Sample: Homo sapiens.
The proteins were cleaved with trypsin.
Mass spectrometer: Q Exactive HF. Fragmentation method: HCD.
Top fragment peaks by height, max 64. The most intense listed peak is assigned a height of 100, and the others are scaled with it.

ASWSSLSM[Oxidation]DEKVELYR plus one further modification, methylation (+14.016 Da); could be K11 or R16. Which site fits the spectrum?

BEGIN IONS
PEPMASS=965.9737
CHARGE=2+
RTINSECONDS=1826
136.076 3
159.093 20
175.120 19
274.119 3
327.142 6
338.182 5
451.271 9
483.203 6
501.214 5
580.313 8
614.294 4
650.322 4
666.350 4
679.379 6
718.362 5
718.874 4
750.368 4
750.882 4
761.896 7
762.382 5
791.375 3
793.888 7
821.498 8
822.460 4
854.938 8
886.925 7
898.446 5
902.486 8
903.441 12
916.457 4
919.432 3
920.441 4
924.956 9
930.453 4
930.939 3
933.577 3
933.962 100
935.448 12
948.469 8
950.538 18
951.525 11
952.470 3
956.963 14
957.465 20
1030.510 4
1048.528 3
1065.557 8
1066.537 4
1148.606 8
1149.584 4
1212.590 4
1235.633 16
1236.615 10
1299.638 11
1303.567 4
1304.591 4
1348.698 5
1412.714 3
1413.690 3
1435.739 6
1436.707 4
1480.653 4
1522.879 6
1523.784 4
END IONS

The site that agrees with y1 at 175.120, y3 at 451.271 and y4 at 580.313 is K11 and not R16. It sits on K11: ASWSSLSM[Oxidation]DEK[Methyl]VELYR.

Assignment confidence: 85%
What each peak is: {"p-CH4SO 2+": 933.96, "p-NH3 2+": 957.47, "W immonium": 159.09, "y1": 175.12, "y7": 950.54, "y10-CH4SO": 1235.63, "p-H2O 2+": 956.96, "y10": 1299.64, "y3": 451.27, "y9-CH4SO": 1148.61, "y8": 1065.56, "y6": 821.50, "y4": 580.31, "y14-CH4SO 2+": 854.94, "y13 2+": 793.89, "y14 2+": 886.93, "y13-CH4SO 2+": 761.90, "b3-H2O": 327.14, "y5": 679.38, "y12-CH4SO": 1435.74, "y15-CH4SO 2+": 898.45, "y2": 338.18, "b5-H2O": 501.21, "y12 2+": 750.37, "y9": 1212.59, "y10 2+": 650.32, "y15 2+": 930.45, "b6-H2O": 614.29, "b13": 1480.65, "Y immonium": 136.08, "y8-NH3": 1048.53, "y11": 1412.71}